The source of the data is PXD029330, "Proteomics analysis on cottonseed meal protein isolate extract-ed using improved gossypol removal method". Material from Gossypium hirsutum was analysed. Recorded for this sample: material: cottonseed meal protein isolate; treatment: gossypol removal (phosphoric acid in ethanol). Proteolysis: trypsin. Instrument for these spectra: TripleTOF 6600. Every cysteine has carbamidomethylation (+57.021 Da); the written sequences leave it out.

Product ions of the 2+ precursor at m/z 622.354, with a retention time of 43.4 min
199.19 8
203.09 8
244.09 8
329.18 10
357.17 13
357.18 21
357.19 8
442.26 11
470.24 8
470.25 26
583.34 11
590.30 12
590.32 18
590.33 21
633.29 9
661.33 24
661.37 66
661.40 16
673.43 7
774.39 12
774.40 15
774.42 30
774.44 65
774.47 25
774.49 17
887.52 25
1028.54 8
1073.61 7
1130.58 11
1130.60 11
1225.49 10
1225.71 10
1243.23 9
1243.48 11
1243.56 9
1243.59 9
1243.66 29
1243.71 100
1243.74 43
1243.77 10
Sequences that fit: {"IGDALLASTQVR": 0.99}
Elemental formula: C53H94N16O18
Explained intensity: 35%
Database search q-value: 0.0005
Neutral mass: 1242.693 Da
Stretches of unproven order: D3-A4, S8-R12
Explained peaks:
199.19 8 n/a
203.09 8 n/a
244.09 8 internal GDA
329.18 10 n/a
357.17 13 n/a
357.18 21 b4
357.19 8 n/a
442.26 11 a5
470.24 8 n/a
470.25 26 b5
583.34 11 b6
590.30 12 n/a
590.32 18 n/a
590.33 21 y5
633.29 9 n/a
661.33 24 n/a
661.37 66 y6
661.40 16 n/a
673.43 7 n/a
774.39 12 n/a
774.40 15 n/a
774.42 30 n/a
774.44 65 y7
774.47 25 n/a
774.49 17 n/a
887.52 25 y8
1028.54 8 n/a
1073.61 7 y10
1130.58 11 n/a
1130.60 11 y11
1225.49 10 n/a
1225.71 10 n/a
1243.23 9 n/a
1243.48 11 n/a
1243.56 9 n/a
1243.59 9 n/a
1243.66 29 n/a
1243.71 100 n/a
1243.74 43 n/a
1243.77 10 n/a